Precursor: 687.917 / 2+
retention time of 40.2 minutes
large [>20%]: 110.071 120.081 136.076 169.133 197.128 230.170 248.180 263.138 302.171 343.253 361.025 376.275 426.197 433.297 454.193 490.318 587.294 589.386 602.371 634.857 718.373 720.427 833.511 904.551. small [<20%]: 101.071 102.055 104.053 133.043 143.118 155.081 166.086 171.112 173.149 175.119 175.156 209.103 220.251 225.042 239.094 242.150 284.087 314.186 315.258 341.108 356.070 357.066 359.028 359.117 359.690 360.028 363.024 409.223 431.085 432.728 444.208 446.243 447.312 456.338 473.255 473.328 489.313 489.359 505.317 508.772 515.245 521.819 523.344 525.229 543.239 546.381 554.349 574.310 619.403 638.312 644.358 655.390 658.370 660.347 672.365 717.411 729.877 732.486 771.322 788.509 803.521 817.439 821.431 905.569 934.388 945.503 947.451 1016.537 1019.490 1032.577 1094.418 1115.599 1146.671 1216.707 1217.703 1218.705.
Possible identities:
1. [TMT6plex]-IEDELGLK[TMT6plex]: 0.55
Neutral mass: 1373.819 Da
Peaks accounted for:
cleaved tag 230.17
y1 376.28
b1 343.25
a1 315.26
y5 788.51
y2 489.36
y7 1032.58
Imm-E 102.06
y3 546.38

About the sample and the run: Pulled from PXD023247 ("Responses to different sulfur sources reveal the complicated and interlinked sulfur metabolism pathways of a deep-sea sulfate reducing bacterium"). Organism of origin: Oceanidesulfovibrio marinus. Sample details: run type: fraction series; strain: CS1; material: cells. Enzymatic digestion was performed using trypsin. The instrument was Q Exactive Plus, and the fragmentation method was HCD.